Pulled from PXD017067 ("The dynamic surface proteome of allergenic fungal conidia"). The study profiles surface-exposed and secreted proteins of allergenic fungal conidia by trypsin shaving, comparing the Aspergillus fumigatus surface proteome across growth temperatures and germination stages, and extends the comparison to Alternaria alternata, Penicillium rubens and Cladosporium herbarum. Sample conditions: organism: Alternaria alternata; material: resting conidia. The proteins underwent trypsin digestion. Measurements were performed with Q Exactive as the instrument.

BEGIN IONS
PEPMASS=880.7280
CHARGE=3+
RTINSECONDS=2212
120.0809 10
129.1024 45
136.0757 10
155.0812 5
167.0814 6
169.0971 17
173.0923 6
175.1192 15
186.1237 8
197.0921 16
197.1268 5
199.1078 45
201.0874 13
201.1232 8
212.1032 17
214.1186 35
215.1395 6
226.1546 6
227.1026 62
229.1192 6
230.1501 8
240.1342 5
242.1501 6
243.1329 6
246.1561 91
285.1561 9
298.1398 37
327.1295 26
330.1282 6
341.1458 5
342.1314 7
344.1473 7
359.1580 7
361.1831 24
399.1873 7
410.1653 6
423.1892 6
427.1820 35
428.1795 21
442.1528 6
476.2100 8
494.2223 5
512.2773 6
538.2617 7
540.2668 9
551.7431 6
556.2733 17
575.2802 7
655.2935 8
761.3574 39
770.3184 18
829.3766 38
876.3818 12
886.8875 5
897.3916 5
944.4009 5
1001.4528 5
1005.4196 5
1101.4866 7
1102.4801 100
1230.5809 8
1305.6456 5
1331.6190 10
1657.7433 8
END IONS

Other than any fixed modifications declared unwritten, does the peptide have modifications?
None to report.

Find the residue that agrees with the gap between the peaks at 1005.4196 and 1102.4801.
Observed difference: 97.0605. Matching residue: proline (P). Residue mass: 97.0528.

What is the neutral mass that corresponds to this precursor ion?
2639.162 Da, found by subtracting 1.00728 from the m/z and multiplying the difference by 3.

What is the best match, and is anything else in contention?
VNPEAEIDDPNDTKPEDWVDDAR (99%)

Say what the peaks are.
int EA-CO: 173.0923
y1: 175.1192
a2: 186.1237
b2-NH3: 197.0921
int PE-CO: 199.1078
int EA: 201.0874
int ID-CO: 201.1232
int NP: 212.1032
b2: 214.1186
int EI-CO: 215.1395
int KP: 226.1546
int PE: 227.1026
int ID: 229.1192
int TK: 230.1501
int EI: 243.1329
y2: 246.1561
int PEA: 298.1398
int DPN: 327.1295
int EAE: 330.1282
int NPE: 341.1458
int PED: 342.1314
int IDD: 344.1473
y3: 361.1831
b4-NH3: 423.1892
int PEAE: 427.1820
int PNDT: 428.1795
y4: 476.2100
b5-NH3: 494.2223
int PEAEI: 540.2668
y9++: 551.7431
int PNDTK: 556.2733
y5: 575.2802
int PEAEID: 655.2935
y6: 761.3574
y14++: 829.3766
y7: 876.3818
y15++: 886.8875
y16++: 944.4009
y8: 1005.4196
y9: 1102.4801
y10: 1230.5809
y11: 1331.6190
y14: 1657.7433

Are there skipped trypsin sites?
None were missed.

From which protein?
Calreticulin (CC77DRAFT_945015, A0A177D8L9, Alternaria alternata), residues 244 to 266; it is shared, with other genes numbering 1.

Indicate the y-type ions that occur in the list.
y1, y2, y3, y4, y5, y6, y7, y8, y9, y10, y11, y14, y15 and y16.